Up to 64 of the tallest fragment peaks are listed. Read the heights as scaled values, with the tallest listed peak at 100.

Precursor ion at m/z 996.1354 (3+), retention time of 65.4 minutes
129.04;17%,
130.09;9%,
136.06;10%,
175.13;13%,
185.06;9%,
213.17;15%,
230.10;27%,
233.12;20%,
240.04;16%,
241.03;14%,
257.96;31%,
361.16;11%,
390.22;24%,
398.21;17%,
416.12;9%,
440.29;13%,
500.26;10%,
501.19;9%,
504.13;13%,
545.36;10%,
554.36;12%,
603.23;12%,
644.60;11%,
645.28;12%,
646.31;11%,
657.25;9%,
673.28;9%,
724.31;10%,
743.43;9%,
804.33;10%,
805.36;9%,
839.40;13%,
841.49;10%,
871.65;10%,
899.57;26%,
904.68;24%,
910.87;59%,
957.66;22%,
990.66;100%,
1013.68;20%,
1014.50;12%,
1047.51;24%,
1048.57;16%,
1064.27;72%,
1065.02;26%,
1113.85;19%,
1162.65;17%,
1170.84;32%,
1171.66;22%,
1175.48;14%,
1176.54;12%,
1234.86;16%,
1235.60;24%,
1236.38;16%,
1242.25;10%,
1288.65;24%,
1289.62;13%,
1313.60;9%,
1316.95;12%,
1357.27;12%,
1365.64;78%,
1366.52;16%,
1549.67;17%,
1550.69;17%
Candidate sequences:
1. QEPYENVTLDVEEQHQGSVMQALGER - 99%
Mods: none
Molecular formula: C125H196N36O47S
Calculated mass: 2985.3774 Da
Precursor error: +2.3 ppm
Explained intensity: 47%
Bond coverage: 15 of 25
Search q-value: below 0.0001
Order not fixed by the main ion series: Q1-E2, Y4-E5, L9-D10, E12-H15, G17-V19, A22-L23, G24-E25
Identified fragments: 136.06 -> imm(Y), 175.13 -> y1+, 230.10 -> a2+, 240.04 -> b2-H2O+, 257.96 -> b2+, 361.16 -> y3+, 500.26 -> b4-H2O+, 545.36 -> y5+, 673.28 -> y6+, 804.33 -> y7+, 899.57 -> y16++, 910.87 -> y24+++, 1013.68 -> y18++, 1047.51 -> y10+, 1048.57 -> y10+ 13C, 1064.27 -> y19++, 1113.85 -> y20++, 1170.84 -> y21++, 1175.48 -> y11+, 1176.54 -> y11+ 13C, 1288.65 -> b11+, 1289.62 -> b11+ 13C, 1313.60 -> b23++, 1316.95 -> y23++, 1365.64 -> y24++

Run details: The protease used was trypsin. The mass spectrometer used was Orbitrap Fusion, with HCD as the fragmentation method. Fragment tolerance: 0.5 m/z.